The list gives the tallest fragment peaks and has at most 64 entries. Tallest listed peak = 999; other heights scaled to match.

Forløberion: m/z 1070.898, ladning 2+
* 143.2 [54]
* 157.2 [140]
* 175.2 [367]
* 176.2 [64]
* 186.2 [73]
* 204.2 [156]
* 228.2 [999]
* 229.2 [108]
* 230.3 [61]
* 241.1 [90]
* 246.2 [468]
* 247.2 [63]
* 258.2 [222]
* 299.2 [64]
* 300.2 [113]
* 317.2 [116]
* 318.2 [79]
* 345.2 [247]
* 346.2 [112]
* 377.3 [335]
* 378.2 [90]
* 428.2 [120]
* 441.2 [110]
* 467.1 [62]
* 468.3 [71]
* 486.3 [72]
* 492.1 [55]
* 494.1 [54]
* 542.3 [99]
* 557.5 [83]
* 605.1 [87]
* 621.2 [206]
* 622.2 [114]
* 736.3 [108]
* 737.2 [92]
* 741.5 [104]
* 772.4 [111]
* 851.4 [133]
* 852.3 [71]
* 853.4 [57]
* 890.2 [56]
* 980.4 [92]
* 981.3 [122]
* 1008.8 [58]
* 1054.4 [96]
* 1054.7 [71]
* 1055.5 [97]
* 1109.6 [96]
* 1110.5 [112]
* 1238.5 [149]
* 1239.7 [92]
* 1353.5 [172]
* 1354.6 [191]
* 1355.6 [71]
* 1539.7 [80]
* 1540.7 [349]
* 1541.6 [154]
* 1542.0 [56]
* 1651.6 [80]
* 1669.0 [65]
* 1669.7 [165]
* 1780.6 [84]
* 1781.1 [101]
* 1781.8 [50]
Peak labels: {"y1 +R": 175.2, "y3 +SD": 377.3, "y4 +D": 492.1, "y5 +E": 621.2, "y6 +D": 736.3, "y7 +D": 851.4, "y8 +E": 980.4, "y9 +E": 1109.6, "y10 +E": 1238.5, "y11 +D": 1353.5, "y13 +GE": 1539.7, "b3 +SSA": 246.2, "b4 +V": 345.2, "y14-NH3": 1651.6, "b3-H2O": 228.2, "a4": 317.2, "b2-H2O or y1-H2O": 157.2, "y3 isotope": 378.2, "y7 isotope": 852.3, "y10 isotope": 1239.7}
Best candidate: SSAVQEGEDEEEDDEDSDR, probability 0.99
Modifications: none; Formula: C80H121N23O46; Intensity explained: 48%; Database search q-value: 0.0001

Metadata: The sample originates from Apis mellifera. Conditions of this sample: material: hemocytes; extract: cell-surface tryptic shaving peptides. Cleaved with trypsin. Peptides were fragmented with HCD and the spectra were recorded on Orbitrap Exploris 240. Fragment tolerance: 0.5 m/z.